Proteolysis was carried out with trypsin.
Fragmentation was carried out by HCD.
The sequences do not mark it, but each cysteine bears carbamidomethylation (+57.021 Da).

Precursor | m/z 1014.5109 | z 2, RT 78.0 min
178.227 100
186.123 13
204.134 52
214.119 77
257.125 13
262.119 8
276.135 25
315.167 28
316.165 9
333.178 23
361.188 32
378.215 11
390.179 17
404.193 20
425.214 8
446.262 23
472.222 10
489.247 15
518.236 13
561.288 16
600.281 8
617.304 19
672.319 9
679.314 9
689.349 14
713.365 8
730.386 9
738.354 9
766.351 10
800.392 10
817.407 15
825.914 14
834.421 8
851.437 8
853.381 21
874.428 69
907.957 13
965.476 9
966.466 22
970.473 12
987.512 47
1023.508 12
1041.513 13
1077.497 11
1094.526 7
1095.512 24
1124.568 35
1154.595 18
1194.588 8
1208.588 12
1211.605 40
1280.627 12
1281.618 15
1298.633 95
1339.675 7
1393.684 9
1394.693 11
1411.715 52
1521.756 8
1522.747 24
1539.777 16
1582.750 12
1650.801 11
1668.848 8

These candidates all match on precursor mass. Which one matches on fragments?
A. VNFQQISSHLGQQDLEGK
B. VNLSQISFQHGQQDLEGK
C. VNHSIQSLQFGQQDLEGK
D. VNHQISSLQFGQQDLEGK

A. Matched b and y ions: 23 for A, 13 for B, 13 for C and 13 for D.

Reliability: 99%
Peak identities:
- y12, 1298.633
- b2, 214.119
- y8, 874.428
- y2, 204.134
- y13, 1411.715
- y9, 987.512
- b11, 1211.605
- y10, 1124.568
- b3, 361.188
- y3-H2O, 315.167
- internal-FQ, 276.135
- y14-NH3, 1522.747
- y4, 446.262
- y3, 333.178
- internal-FQQ, 404.193
- b5, 617.304
- b10, 1154.595
- internal-NFQ, 390.179
- y5, 561.288
- y14, 1539.777
- y12-NH3, 1281.618
- b4, 489.247
- y15-NH3 2+, 825.914
- y6, 689.349
- internal-NFQQ, 518.236
- a2, 186.123
- b9, 1041.513
- y16 2+, 907.957
- internal-QQ, 257.125
- y9-NH3, 970.473
- b14, 1582.750
- b9-H2O, 1023.508
- y12-H2O, 1280.627
- y15-NH3, 1650.801
- y13-NH3, 1394.693
- b4-NH3, 472.222
- b7-NH3, 800.392
- y6-NH3, 672.319
- b6, 730.386
- internal-NF, 262.119
- internal-ISSH, 425.214
- b5-NH3, 600.281
- y15 2+, 834.421
- y14-H2O, 1521.756
- b6-NH3, 713.365
- b11-NH3, 1194.588
- b12, 1339.675